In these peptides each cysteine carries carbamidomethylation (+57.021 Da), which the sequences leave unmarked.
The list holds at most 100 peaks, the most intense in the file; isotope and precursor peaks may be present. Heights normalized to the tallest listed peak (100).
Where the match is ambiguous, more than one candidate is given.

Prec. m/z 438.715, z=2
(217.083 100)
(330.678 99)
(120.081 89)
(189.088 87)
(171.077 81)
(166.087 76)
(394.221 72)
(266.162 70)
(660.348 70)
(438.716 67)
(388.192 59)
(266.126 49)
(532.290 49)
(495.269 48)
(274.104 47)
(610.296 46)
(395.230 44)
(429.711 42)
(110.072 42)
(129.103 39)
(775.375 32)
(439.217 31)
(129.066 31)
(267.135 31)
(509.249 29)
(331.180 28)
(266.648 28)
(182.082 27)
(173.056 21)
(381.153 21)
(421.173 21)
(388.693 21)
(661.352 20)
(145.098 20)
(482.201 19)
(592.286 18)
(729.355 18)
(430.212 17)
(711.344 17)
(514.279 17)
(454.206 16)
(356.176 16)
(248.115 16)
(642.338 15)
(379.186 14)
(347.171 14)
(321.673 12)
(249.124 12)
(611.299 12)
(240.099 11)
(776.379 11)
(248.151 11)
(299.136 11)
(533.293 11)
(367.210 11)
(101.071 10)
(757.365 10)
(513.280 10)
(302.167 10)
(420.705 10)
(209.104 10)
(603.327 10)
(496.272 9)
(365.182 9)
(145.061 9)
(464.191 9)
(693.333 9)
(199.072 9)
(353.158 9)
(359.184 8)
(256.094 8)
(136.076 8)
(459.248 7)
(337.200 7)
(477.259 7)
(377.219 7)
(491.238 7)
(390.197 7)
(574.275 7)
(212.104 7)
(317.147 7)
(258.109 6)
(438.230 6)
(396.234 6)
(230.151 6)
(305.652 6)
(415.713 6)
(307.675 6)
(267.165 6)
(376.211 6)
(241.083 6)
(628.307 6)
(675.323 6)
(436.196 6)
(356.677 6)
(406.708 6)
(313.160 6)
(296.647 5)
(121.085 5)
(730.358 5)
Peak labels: 166.09 y1; 267.14 y2; 395.23 y3; 532.29 y4; 266.65 y4++; 603.33 y5; 302.17 y5++; 660.35 y6; 330.68 y6++; 775.38 y7; 388.19 y7++; 217.08 b2; 274.10 b3; 482.20 b5; 610.30 b6; 305.65 b6++; 711.34 b7; 356.18 b7++; 249.12 y2-H2O; 377.22 y3-H2O; 514.28 y4-H2O; 642.34 y6-H2O; 321.67 y6-H2O++; 757.37 y7-H2O; 379.19 y7-H2O++; 199.07 b2-H2O; 256.09 b3-H2O; 464.19 b5-H2O; 592.29 b6-H2O; 296.65 b6-H2O++; 693.33 b7-H2O; 347.17 b7-H2O++; 189.09 a2; 454.21 a5; 429.71 precursor-H2O++; 438.72 precursor++; 101.07 int. GA-CO; 129.07 int. GA; 145.06 int. DG-CO; 173.06 int. DG; 209.10 int. AH; 230.15 int. KT; 266.13 int. GAH; 266.16 int. HK; 337.20 int. AHK; 367.21 int. HKT; 381.15 int. DGAH; 394.22 int. GAHK; 110.07 immonium H; 120.08 immonium F; 121.09 immonium F iso1; 267.17 int. HK iso1; 331.18 y6++ iso1; 356.68 b7++ iso1; 388.69 y7++ iso1; 396.23 y3 iso1; 430.21 precursor-H2O++ iso1; 439.22 precursor++ iso1; 533.29 y4 iso1; 611.30 b6 iso1; 661.35 y6 iso1; 776.38 y7 iso1
Best candidate: TDGAHKTF, 0.99
Bonds covered: 7 of 7; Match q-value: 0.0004; Source protein: Beta-galactosidase (GLB1, P16278); Location: 220-227; Organism: Homo sapiens

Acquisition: Organism: Homo sapiens. Sample details: method: Orbitrap Fusion Lumos, chymotrypsin digest, EThcD. Cleavage enzyme: chymotrypsin. Fragmentation was carried out by HCD.